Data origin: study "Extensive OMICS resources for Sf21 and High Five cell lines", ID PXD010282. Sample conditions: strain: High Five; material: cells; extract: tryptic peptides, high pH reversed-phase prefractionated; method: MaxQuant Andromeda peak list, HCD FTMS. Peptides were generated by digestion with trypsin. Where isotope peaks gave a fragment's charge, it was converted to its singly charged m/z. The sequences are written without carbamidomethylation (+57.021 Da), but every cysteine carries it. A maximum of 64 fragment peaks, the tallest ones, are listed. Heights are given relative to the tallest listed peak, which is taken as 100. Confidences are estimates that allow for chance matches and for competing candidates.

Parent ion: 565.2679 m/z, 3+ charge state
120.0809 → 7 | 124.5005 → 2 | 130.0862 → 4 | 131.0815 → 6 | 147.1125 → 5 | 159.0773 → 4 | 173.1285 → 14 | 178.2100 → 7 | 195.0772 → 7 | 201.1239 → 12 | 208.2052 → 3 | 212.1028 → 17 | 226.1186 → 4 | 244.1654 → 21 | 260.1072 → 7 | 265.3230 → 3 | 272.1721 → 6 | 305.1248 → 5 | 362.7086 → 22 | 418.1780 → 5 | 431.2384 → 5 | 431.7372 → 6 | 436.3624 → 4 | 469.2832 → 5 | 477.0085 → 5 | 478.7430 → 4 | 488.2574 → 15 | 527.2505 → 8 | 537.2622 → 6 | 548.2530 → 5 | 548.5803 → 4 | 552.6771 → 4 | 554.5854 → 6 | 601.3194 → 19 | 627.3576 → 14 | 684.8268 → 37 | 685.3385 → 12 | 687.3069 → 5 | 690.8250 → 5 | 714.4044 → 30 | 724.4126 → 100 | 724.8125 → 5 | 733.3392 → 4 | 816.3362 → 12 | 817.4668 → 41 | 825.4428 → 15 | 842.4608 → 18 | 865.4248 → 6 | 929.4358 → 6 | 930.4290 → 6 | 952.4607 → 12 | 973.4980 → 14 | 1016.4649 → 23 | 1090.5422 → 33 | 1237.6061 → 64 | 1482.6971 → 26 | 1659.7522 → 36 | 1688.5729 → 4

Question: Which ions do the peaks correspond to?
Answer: y2 at 272.1721, y5 at 627.3576, y6 at 724.4126, y6++ at 362.7086, y7++ at 431.2384, y8++ at 488.2574, y9 at 1090.5422, y10 at 1237.6061, y11++ at 684.8268, y12 at 1482.6971, y13+++ at 527.2505, b2 at 212.1028, y9-NH3++ at 537.2622, y12-NH3++ at 733.3392, b2-NH3 at 195.0772, QP internal at 226.1186, imm F at 120.0809

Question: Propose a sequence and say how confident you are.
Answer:
1) NPNMFDNHPNLQPR (prob. 0.99)